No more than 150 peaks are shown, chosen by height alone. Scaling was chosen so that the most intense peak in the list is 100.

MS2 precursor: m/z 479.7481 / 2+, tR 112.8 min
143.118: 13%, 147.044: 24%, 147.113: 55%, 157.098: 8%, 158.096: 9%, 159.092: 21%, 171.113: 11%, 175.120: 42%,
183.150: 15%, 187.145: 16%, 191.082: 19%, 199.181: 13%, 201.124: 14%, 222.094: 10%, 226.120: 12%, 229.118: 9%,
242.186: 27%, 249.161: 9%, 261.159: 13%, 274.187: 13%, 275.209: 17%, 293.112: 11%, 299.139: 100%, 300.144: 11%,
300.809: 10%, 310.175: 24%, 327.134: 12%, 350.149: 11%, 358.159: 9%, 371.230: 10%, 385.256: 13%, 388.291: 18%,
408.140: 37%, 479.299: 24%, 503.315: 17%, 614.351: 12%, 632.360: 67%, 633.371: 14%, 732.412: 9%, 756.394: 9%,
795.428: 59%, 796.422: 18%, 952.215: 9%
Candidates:
* YYEDLKK - 99%
Formula: C45H67N9O14; Precursor error: +0.9 ppm; Backbone bonds with an ion: 6 of 6; From protein: Sulfotransferase 1B1 (Sult1b1, P52847); Location: 193-199; Taxon: Rattus norvegicus; Observed mass: 957.482 Da; Cleavage: one end was not made by the enzyme
Assignments:
| m/z | ion |
|---|---|
| 147.113 | y1 |
| 201.124 | internal DL-CO |
| 229.118 | internal DL |
| 242.186 | internal LK |
| 275.209 | y2 |
| 293.112 | internal YE |
| 299.139 | a2 |
| 300.144 | a2 isotope |
| 327.134 | b2 |
| 358.159 | internal EDL |
| 388.291 | y3 |
| 408.140 | internal YED |
| 503.315 | y4 |
| 614.351 | y5-H2O |
| 632.360 | y5 |
| 795.428 | y6 |

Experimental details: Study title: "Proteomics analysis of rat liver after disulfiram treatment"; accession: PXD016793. The sample analysed here came from Rattus norvegicus. Proteolysis was carried out with trypsin. Fragmentation was carried out by HCD, with Q Exactive as the instrument.